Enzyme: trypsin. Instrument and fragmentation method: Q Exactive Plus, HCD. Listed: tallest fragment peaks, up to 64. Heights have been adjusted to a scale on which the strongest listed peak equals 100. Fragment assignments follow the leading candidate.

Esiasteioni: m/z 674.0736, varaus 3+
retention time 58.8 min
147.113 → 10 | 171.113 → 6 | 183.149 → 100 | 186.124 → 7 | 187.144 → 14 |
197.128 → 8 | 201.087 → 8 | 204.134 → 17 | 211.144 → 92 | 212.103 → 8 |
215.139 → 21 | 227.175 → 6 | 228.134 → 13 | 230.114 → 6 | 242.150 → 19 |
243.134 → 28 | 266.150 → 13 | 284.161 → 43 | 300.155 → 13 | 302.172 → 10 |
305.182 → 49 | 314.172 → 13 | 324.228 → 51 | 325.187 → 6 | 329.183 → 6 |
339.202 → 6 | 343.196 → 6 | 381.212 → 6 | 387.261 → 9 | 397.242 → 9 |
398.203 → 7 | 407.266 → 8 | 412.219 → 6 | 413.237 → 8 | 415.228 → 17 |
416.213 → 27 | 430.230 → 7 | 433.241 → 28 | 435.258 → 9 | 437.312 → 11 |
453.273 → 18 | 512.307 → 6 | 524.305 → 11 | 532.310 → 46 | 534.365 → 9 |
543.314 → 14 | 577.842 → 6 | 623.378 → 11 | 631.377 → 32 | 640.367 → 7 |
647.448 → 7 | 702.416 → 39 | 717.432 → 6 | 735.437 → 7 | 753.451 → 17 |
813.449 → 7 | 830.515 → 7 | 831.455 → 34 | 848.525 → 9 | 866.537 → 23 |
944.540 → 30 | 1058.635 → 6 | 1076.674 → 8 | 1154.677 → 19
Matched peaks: 147.113 y1, 204.134 y2, 305.182 y3, 433.241 y4, 532.310 y5, 631.377 y6, 702.416 y7, 831.455 y8, 944.540 y9, 1154.677 y11, 577.842 y11²⁺, 302.172 b3, 543.314 b5, 640.367 b6, 753.451 b7, 866.537 b8, 1076.674 b10, 186.124 y2-H2O, 415.228 y4-H2O, 416.213 y4-NH3, 343.196 y7-NH3²⁺, 813.449 y8-H2O, 284.161 b3-H2O, 397.242 b4-H2O, 735.437 b7-H2O, 848.525 b8-H2O, 171.113 int(AV), 183.149 int(PL-CO), 187.144 int(TL-CO), 197.128 int(TL-H2O), 201.087 int(EA), 211.144 int(PL), 212.103 int(QT-H2O), 215.139 int(TL), 227.175 int(LL), 228.134 int(VQ), 230.114 int(QT), 242.150 int(LQ), 243.134 int(LE), 300.155 int(EAV), 314.172 int(LEA), 324.228 int(PLL), 329.183 int(VQT), 339.202 int(LQP), 413.237 int(LEAV), 430.230 int(STLQ), 437.312 int(LLPI), 453.273 int(PILE), 524.305 int(PILEA), 534.365 int(PLLPI), 623.378 int(PILEAV), 647.448 int(PLLPIL)
Peptide: LSTLQPLLPILEAVVQTGK - very strong
Elemental formula: C93H162N22O27
Mass error: +0.5 ppm
Intensity explained: 92%
Backbone bonds with an ion: 14 of 18
Precursor neutral mass: 2019.199 Da